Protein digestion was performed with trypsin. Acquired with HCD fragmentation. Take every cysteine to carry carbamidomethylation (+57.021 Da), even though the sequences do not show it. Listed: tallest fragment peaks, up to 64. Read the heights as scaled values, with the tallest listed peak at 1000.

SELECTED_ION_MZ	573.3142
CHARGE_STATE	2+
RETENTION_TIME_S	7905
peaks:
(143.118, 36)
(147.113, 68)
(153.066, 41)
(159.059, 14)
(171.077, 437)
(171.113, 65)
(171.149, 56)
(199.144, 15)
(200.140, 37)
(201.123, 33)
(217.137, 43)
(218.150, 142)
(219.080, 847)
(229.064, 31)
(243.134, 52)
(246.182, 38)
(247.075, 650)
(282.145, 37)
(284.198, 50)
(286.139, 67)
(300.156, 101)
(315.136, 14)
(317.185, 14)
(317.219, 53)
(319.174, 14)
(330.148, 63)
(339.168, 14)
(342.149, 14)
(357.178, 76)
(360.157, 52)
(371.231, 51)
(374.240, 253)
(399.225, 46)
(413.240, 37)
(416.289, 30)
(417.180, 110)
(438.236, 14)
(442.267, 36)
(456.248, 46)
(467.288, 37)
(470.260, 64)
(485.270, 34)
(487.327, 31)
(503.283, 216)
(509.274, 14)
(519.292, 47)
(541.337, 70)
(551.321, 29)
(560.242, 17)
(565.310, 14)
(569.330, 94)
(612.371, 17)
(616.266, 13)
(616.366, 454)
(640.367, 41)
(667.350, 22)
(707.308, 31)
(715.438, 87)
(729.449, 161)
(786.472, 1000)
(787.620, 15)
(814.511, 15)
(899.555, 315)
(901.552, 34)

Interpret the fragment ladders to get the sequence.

Precursor (2+) at m/z 573.3142: neutral mass 1144.614 Da.

The y ladder begins at 19.018 (water plus a proton) and is read from the C-terminus:
y1 147.113: +128.095 = K
y2 218.150: +71.037 = A
y3 317.219: +99.069 = V
y4 374.240: +57.021 = G
y5 503.283: +129.043 = E
y6 616.366: +113.083 = L/I
y7 729.449: +113.083 = L/I
y8 786.472: +57.023 = G
y9 899.555: +113.083 = L/I
MH+ exceeds the last y ion by 246.07, corresponding to a gap, perhaps D + M

b ions, from the N-terminus, starting at a proton (1.007):
b2 247.075: +246.068 = a gap, perhaps D + M
b3 360.157: +113.082 = L/I
b4 417.180: +57.023 = G

These singly charged ions give only part of the sequence: <gap 246.068>LGLLEGVAK. Any L could be I.

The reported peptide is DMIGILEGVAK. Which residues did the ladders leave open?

246.068 Da is DM, whose residues add up to 246.067.
Its calculated mass is 1144.616 Da, and the precursor gives 1144.614.

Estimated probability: 99%
Peak identities: 786.472 y8, 219.080 a2, 247.075 b2, 616.366 y6, 899.555 y9, 374.240 y4, 503.283 y5, 729.449 y7, 218.150 y2, 417.180 b4, 300.156 internal-LEG, 357.178 internal-EGVA, 147.113 y1, 286.139 internal-EGV, 171.113 internal-IG, 317.219 y3, 243.134 internal-LE, 360.157 b3, 284.198 internal-IGI, 399.225 internal-LEGV, 282.145 internal-LEG-H2O, 413.240 internal-GILE, 200.140 y2-H2O, 143.118 internal-IG-CO, 485.270 y5-H2O, 201.123 y2-NH3, 229.064 b2-H2O, 342.149 b3-H2O